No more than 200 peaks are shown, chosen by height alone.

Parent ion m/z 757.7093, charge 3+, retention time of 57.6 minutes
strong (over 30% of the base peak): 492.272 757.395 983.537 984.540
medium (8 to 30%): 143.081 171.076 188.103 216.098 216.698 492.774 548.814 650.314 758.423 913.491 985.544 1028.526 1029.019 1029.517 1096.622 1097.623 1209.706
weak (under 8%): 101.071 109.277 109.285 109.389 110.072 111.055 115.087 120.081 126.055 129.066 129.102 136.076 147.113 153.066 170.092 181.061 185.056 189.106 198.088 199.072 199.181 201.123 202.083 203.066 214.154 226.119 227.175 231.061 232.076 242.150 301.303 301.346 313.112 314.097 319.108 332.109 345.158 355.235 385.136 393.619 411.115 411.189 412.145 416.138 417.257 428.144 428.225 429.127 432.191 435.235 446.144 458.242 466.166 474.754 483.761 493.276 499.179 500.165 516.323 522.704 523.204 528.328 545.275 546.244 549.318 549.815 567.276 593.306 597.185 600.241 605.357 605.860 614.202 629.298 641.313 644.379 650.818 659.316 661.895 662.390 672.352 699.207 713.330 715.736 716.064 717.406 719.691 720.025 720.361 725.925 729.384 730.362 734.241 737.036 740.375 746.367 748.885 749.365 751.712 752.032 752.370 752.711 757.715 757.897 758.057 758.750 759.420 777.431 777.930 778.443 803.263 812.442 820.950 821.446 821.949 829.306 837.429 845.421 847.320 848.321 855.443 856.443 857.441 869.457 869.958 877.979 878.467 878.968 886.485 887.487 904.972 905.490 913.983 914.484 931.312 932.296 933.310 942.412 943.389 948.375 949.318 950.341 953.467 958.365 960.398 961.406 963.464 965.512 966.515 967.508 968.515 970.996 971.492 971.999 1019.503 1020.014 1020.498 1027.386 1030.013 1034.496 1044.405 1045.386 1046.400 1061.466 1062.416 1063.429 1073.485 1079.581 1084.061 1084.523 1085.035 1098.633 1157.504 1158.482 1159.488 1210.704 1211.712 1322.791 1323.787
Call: NTN[Deamidated]DANSCQIIIPQNQVNRK
Match confidence: confident
Modified residues: deamidation on N3; Molecular formula: C92H155N31O34S
Explained peaks:
147.113 → y_1
417.257 → y_3
516.323 → y_4
644.379 → y_5
886.485 → y_7
983.537 → y_8
492.272 → y_8(2+)
1096.622 → y_9
548.814 → y_9(2+)
1209.706 → y_10
605.357 → y_10(2+)
1322.791 → y_11
661.895 → y_11(2+)
725.925 → y_12(2+)
777.431 → y_13(2+)
820.950 → y_14(2+)
877.979 → y_15(2+)
913.491 → y_16(2+)
970.996 → y_17(2+)
719.691 → y_19(3+)
216.098 → b_2
1062.416 → b_10
129.102 → y_1-18
869.457 → y_7-17
435.235 → y_7-17(2+)
966.515 → y_8-17
483.761 → y_8-17(2+)
812.442 → y_14-17(2+)
904.972 → y_16-17(2+)
1019.503 → y_18-18(2+)
198.088 → b_2-18
199.072 → b_2-17
313.112 → b_3-18
314.097 → b_3-17
428.144 → b_4-18
429.127 → b_4-17
499.179 → b_5-18
500.165 → b_5-17
614.202 → b_6-17
803.263 → b_8-18
1044.405 → b_10-18
1045.386 → b_10-17
1158.482 → b_11-17
188.103 → a_2
751.712 → precursor-18(3+)
752.032 → precursor-17(3+)
199.181 → internal II-28
202.083 → internal NS
203.066 → internal N[Deamidated]D-28
214.154 → internal QI-28
226.119 → internal PQ
227.175 → internal II
231.061 → internal N[Deamidated]D
232.076 → internal CQ
242.150 → internal QI
319.108 → internal SCQ
332.109 → internal TN[Deamidated]D
345.158 → internal CQI
355.235 → internal QII
416.138 → internal N[Deamidated]DAN
432.191 → internal SCQI
458.242 → internal CQII
101.071 → immonium Q
189.106 → a_2 iso1
492.774 → y_8(2+) iso1
493.276 → y_8(2+) iso2
549.318 → y_9(2+) iso1
549.815 → y_9(2+) iso2
605.860 → y_10(2+) iso1
720.025 → y_19(3+) iso1
720.361 → y_19(3+) iso2
752.370 → precursor-17(3+) iso1
777.930 → y_13(2+) iso1
821.446 → y_14(2+) iso1
821.949 → y_14(2+) iso2
887.487 → y_7 iso1
971.492 → y_17(2+) iso1
971.999 → y_17(2+) iso2
984.540 → y_8 iso1
985.544 → y_8 iso2
1020.014 → y_18-18(2+) iso1
1097.623 → y_9 iso1
1098.633 → y_9 iso2
1159.488 → b_11-17 iso1
1210.704 → y_10 iso1
1211.712 → y_10 iso2
1323.787 → y_11 iso1

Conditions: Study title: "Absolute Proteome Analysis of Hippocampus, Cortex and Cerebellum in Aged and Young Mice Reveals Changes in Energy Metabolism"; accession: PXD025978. Sample source (organism): Mus musculus. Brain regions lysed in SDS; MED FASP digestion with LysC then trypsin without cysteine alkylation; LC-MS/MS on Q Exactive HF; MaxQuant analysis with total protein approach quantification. Conditions of this sample: strain: C57BL/10J; extract: SDS lysate, MED FASP LysC and trypsin digest. Cleaved with trypsin. Fragment spectra were generated by HCD and measured on Q Exactive HF.